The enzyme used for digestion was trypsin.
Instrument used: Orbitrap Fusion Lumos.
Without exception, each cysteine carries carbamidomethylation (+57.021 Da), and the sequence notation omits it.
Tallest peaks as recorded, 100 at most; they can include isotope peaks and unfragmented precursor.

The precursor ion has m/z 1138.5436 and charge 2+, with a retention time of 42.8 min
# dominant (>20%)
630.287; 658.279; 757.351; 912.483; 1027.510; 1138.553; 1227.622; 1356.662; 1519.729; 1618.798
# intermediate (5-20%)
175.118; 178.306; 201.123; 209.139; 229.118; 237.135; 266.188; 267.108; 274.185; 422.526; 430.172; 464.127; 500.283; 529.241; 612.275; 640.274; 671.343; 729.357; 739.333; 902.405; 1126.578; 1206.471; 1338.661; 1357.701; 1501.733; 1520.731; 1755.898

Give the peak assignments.
175.118 → y1 +R
274.185 → y2 +V
500.283 → y4 +PE
671.343 → y6 +GN
912.483 → y8 +IQ
1027.510 → y9 +D
1126.578 → y10 +V
1227.622 → y11 +T
1356.662 → y12 +E
1519.729 → y13 +Y
1618.798 → y14 +V
229.118 → b2 +EV
658.279 → b5 +YEH
757.351 → b6 +V
739.333 → b12++
1338.661 → y12-H2O
1501.733 → y13-H2O
640.274 → b5-H2O
902.405 → b7-H2O
201.123 → a2
630.287 → a5
729.357 → a6
209.139 → int. HV-CO
237.135 → int. HV
267.108 → int. EH
430.172 → int. YEH
529.241 → int. VYEH
1520.731 → y13 M+1

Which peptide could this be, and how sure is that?
EVYEHVYETVDIQGNPEVR (0.99)

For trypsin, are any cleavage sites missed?
Missed sites: 0.

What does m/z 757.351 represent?
Ion b6 is the peak at m/z 757.351: the first 6 residues (EVYEHV), charge 1+.